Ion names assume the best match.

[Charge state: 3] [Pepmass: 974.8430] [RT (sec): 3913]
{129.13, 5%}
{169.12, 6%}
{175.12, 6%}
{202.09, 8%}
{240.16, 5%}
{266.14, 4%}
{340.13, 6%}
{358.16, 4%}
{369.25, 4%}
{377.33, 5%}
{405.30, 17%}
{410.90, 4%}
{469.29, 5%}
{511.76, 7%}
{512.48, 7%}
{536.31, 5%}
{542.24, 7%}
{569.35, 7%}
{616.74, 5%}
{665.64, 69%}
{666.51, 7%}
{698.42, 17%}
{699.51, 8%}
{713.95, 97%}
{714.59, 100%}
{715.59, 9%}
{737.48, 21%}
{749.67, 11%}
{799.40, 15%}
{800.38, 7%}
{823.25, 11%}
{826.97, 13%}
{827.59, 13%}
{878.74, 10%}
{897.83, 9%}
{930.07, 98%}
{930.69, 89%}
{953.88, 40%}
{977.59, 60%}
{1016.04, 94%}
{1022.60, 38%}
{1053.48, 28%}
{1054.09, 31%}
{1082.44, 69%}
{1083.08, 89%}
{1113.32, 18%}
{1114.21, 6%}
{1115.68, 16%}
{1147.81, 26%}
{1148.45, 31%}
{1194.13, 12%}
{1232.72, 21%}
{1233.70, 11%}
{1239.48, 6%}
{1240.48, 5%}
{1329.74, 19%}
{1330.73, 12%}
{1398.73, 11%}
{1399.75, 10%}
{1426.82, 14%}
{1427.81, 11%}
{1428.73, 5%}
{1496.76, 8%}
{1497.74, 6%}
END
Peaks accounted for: 175.12 is y1 +R; 569.35 is y5; 737.48 is y7 +PA; 369.25 is y7++; 1022.60 is y10 +PST; 511.76 is y10++; 1232.72 is y12 +PL; 1329.74 is y13 +P; 665.64 is y13++; 1426.82 is y14 +P; 713.95 is y14++; 749.67 is y15++ +A; 1016.04 is y20++; 1113.32 is y22++ +PP; 698.42 is b7; 1496.76 is b15; 358.16 is y3-NH3; 1398.73 is b15-H3PO4; 202.09 is a2; 699.51 is b7 isotope; 1233.70 is y12 isotope; 1330.73 is y13 isotope; 1399.75 is b15-H3PO4 isotope; 1427.81 is y14 isotope
Leading candidate: TKPSNGLPPS(+79.97)PTPAAPPPLPSTPAPPVTR - 60%; alternatively TKPSNGLPPSPT(+79.97)PAAPPPLPSTPAPPVTR - 25%
Taxon: Mus musculus

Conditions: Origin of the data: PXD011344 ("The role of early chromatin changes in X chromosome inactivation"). The sample is from Mus musculus. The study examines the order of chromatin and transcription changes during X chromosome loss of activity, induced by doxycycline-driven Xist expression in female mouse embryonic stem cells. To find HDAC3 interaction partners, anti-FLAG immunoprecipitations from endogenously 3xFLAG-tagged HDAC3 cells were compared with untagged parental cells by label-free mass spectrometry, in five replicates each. Conditions of this sample: strain: TX1072 female embryonic stem cell line or derived clone; material: embryonic stem cell nuclear extract; extract: anti-FLAG immunoprecipitation, on-bead digest. Digestion of the proteins employed trypsin. Instrument: Orbitrap Fusion; fragmentation: HCD. Fragment tolerance: 0.5 m/z.